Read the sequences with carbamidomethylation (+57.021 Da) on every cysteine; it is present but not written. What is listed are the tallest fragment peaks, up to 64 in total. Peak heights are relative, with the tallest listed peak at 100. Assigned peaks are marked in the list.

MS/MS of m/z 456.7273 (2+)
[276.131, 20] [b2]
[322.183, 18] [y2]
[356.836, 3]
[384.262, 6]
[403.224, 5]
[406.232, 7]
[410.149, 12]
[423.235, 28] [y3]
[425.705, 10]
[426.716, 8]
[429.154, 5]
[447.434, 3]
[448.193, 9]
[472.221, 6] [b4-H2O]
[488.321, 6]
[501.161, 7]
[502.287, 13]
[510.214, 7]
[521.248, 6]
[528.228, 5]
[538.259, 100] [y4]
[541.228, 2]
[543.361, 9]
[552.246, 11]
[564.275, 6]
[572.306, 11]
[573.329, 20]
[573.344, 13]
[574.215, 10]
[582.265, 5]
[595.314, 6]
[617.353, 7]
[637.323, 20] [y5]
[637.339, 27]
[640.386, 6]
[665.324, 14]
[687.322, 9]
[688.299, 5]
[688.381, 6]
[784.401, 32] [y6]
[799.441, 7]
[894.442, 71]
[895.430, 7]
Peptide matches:
* QFVDTFR: fairly confident
Mods: none
Calculated mass: 911.4501 Da
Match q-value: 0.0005
Precursor neutral mass: 911.440 Da
Order not shown by the fragments: F6-R7

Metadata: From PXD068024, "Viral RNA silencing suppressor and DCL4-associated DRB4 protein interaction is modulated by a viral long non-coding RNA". Sample species: Nicotiana benthamiana. Recorded for this sample: material: leaf; treatment: TurboID-EYFP-p14 (bait); extract: streptavidin enrichment of biotinylated proteins; dose: 200 µM biotin; time: 40 h post-infiltration plus 6 h biotin; method: timsTOF Pro 2, DDA. Proteins were cut into peptides with trypsin.